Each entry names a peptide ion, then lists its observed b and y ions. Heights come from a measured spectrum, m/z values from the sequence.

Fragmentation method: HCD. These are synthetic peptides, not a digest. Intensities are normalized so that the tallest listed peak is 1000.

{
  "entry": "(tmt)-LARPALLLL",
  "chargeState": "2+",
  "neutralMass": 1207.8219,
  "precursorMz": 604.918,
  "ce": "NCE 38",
  "msms": [[132.102, 70, "y1+"], [245.186, 270, "y2+"], [334.226, 10, "b4++"], [343.254, 110, "b1+"], [358.270, 10, "y3+"], [369.745, 90, "b5++"], [414.291, 40, "b2+"], [426.287, 340, "b6++"], [482.829, 1000, "b7++"], [539.371, 770, "b8++"], [570.393, 80, "b3+"], [639.444, 30, "y6+"], [738.482, 30, "b5+"], [795.545, 20, "y7+"], [851.566, 120, "b6+"], [866.582, 130, "y8+"], [964.651, 220, "b7+"], [1077.735, 40, "b8+"]]
}

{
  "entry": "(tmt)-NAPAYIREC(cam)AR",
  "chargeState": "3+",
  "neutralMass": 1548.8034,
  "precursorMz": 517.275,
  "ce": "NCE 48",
  "msms": [[175.119, 440, "y1+"], [246.156, 70, "y2+"], [344.213, 520, "b1+"], [346.169, 20, "y5++"], [402.711, 20, "y6++"], [406.187, 160, "y3+"], [415.250, 1000, "b2+"], [484.243, 10, "y7++"], [508.298, 40, "b7++"], [512.303, 140, "b3+"], [519.761, 20, "y8++"], [535.229, 170, "y4+"], [568.287, 100, "y9++"], [572.819, 10, "b8++"], [583.340, 430, "b4+"], [603.806, 50, "y10++"], [652.835, 20, "b9++"], [746.403, 100, "b5+"]]
}

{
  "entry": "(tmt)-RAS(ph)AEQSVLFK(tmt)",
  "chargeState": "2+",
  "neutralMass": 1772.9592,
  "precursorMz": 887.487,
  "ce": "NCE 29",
  "msms": [[376.276, 1000, "y1+"], [386.271, 620, "b1+"], [457.308, 220, "b2+"], [523.344, 580, "y2+"], [636.428, 570, "y3+"], [735.497, 150, "y4+"], [822.529, 290, "y5+"], [950.587, 350, "y6+"], [952.445, 100, "b6+"], [1079.630, 210, "y7+"], [1150.667, 530, "y8+"], [1251.630, 100, "b9+"], [1398.698, 90, "b10+"]]
}

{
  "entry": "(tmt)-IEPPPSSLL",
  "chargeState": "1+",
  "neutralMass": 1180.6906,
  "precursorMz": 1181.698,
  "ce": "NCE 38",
  "msms": [[245.186, 20, "y2+"], [332.218, 10, "y3+"], [343.254, 460, "b1+"], [472.297, 720, "b2+"], [516.303, 160, "y5+"], [569.350, 300, "b3+"], [613.356, 1000, "y6+"], [666.402, 20, "b4+"], [710.408, 410, "y7+"], [850.487, 10, "b6+"], [937.519, 20, "b7+"]]
}

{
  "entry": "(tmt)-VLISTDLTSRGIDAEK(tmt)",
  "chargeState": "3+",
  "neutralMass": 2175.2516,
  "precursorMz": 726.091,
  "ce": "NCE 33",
  "msms": [[329.239, 850, "b1+"], [376.276, 620, "y1+"], [442.323, 700, "b2+"], [505.318, 160, "y2+"], [509.298, 40, "y7++"], [552.814, 70, "y8++"], [555.407, 420, "b3+"], [576.355, 1000, "y3+"], [603.338, 70, "y9++"], [642.439, 150, "b4+"], [658.393, 160, "b10++"], [659.880, 890, "y10++"], [691.382, 350, "y4+"], [717.393, 110, "y11++"], [767.917, 60, "y12++"], [800.959, 800, "b13++"], [804.466, 100, "y5+"], [811.433, 300, "y13++"], [858.513, 890, "b6+"], [861.488, 490, "y6+"], [867.975, 260, "y14++"], [900.999, 90, "b15++"], [924.517, 590, "y15++"], [971.597, 190, "b7+"], [1072.645, 110, "b8+"], [1621.859, 80, "y13+"]]
}

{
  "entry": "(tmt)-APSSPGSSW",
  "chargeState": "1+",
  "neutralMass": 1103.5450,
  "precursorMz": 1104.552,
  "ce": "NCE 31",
  "msms": [[205.097, 30, "y1+"], [292.129, 30, "y2+"], [301.207, 810, "b1+"], [379.161, 20, "y3+"], [398.260, 70, "b2+"], [436.183, 20, "y4+"], [485.292, 300, "b3+"], [533.235, 1000, "y5+"], [572.324, 920, "b4+"], [620.267, 240, "y6+"], [669.377, 10, "b5+"], [707.299, 20, "y7+"], [726.398, 130, "b6+"], [804.352, 740, "y8+"], [813.430, 240, "b7+"], [900.462, 250, "b8+"]]
}

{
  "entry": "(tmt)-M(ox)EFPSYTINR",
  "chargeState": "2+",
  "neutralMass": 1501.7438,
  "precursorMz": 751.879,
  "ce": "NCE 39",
  "msms": [[175.119, 1000, "y1+"], [289.162, 150, "y2+"], [377.206, 110, "b1+"], [402.246, 200, "y3+"], [425.725, 20, "y7++"], [503.294, 120, "y4+"], [506.248, 170, "b2+"], [653.317, 160, "b3+"], [666.357, 120, "y5+"], [753.389, 80, "y6+"], [837.401, 80, "b5+"], [850.442, 450, "y7+"], [997.510, 290, "y8+"], [1000.465, 30, "b6+"], [1101.512, 20, "b7+"], [1126.553, 150, "y9+"]]
}

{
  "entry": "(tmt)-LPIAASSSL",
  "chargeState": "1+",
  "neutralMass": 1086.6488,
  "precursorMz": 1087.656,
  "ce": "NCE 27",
  "msms": [[343.254, 1000, "b1+"], [440.307, 60, "b2+"], [464.235, 30, "y5+"], [535.272, 60, "y6+"], [553.391, 440, "b3+"], [624.428, 560, "b4+"], [695.465, 620, "b5+"], [745.409, 990, "y8+"], [782.497, 350, "b6+"], [869.529, 320, "b7+"], [956.561, 260, "b8+"]]
}

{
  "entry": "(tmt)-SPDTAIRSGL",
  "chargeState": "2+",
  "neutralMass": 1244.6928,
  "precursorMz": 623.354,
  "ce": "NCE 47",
  "msms": [[132.102, 200, "y1+"], [189.123, 160, "y2+"], [276.155, 90, "y3+"], [317.202, 970, "b1+"], [432.257, 210, "y4+"], [485.780, 40, "b7++"], [529.282, 1000, "b3+"], [545.341, 110, "y5+"], [616.378, 140, "y6+"], [630.330, 810, "b4+"], [701.367, 840, "b5+"], [717.425, 910, "y7+"], [814.451, 130, "b6+"], [832.452, 110, "y8+"], [929.505, 250, "y9+"]]
}

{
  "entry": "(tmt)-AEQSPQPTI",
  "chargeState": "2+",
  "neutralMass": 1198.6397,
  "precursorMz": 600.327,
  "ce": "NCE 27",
  "msms": [[233.150, 60, "y2+"], [330.202, 690, "y3+"], [430.250, 10, "b2+"], [555.314, 30, "y5+"], [558.308, 50, "b3+"], [645.341, 280, "b4+"], [742.393, 10, "b5+"], [870.452, 1000, "b6+"]]
}

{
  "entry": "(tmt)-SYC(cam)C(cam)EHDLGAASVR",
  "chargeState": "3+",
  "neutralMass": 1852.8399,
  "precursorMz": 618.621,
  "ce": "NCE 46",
  "msms": [[175.119, 1000, "y1+"], [274.187, 80, "y2+"], [317.202, 580, "b1+"], [361.219, 90, "y3+"], [432.257, 320, "y4+"], [480.266, 680, "b2+"], [503.294, 130, "y5+"], [533.718, 140, "b6++"], [560.315, 430, "y6+"], [591.231, 310, "b7++"], [640.296, 640, "b3+"], [673.399, 620, "y7+"], [676.284, 90, "b9++"], [788.426, 400, "y8+"], [800.327, 340, "b4+"], [925.485, 80, "y9+"], [929.369, 410, "b5+"]]
}

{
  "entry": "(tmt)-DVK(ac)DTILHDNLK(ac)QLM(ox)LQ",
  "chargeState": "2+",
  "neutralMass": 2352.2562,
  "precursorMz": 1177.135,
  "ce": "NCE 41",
  "msms": [[147.076, 180, "y1+"], [260.160, 180, "y2+"], [345.197, 700, "b1+"], [444.266, 330, "b2+"], [597.340, 130, "b8++"], [614.371, 320, "b3+"], [654.854, 410, "b9++"], [711.875, 410, "b10++"], [729.398, 1000, "b4+"], [768.417, 180, "b11++"], [830.446, 950, "b5+"], [853.470, 90, "b12++"], [943.530, 740, "b6+"], [1056.614, 520, "b7+"], [1193.673, 40, "b8+"], [1308.700, 40, "b9+"], [1422.743, 30, "b10+"], [1535.827, 40, "b11+"]]
}

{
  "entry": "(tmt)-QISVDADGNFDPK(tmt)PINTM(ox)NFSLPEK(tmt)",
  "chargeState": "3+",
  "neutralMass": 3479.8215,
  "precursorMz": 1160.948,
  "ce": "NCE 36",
  "msms": [[120.081, 10, "immonium F"], [358.229, 410, "b1+"], [376.276, 310, "y1+"], [471.313, 230, "b2+"], [505.318, 30, "y2+"], [558.345, 190, "b3+"], [602.371, 1000, "y3+"], [657.413, 130, "b4+"], [715.455, 160, "y4+"], [772.440, 430, "b5+"], [802.487, 180, "y5+"], [818.434, 20, "y12++"], [843.477, 90, "b6+"], [923.491, 210, "b13++"], [949.556, 70, "y6+"], [958.504, 370, "b7+"], [1015.526, 70, "b8+"], [1028.559, 50, "b15++"], [1045.590, 180, "y14++"], [1063.599, 70, "y7+"], [1129.569, 210, "b9+"], [1276.637, 50, "b10+"], [1391.664, 610, "b11+"]]
}

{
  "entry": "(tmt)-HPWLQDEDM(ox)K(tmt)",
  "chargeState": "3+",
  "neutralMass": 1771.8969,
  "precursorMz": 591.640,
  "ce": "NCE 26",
  "msms": [[262.159, 70, "y2++"], [319.673, 230, "y3++"], [325.684, 860, "b3++"], [367.229, 1000, "b1+"], [376.276, 480, "y1+"], [382.226, 810, "b4++"], [384.194, 50, "y4++"], [441.707, 140, "y5++"], [446.256, 760, "b5++"], [464.282, 70, "b2+"], [503.769, 800, "b6++"], [505.737, 210, "y6++"], [523.311, 420, "y2+"], [562.279, 150, "y7++"], [568.290, 480, "b7++"], [625.804, 400, "b8++"], [638.338, 690, "y3+"], [650.361, 600, "b3+"], [655.318, 20, "y8++"], [699.321, 80, "b9++"], [703.845, 350, "y9++"], [763.445, 680, "b4+"], [767.381, 340, "y4+"], [882.408, 770, "y5+"], [891.504, 220, "b5+"], [1006.531, 100, "b6+"], [1010.466, 310, "y6+"], [1123.550, 110, "y7+"], [1135.573, 70, "b7+"], [1250.600, 20, "b8+"]]
}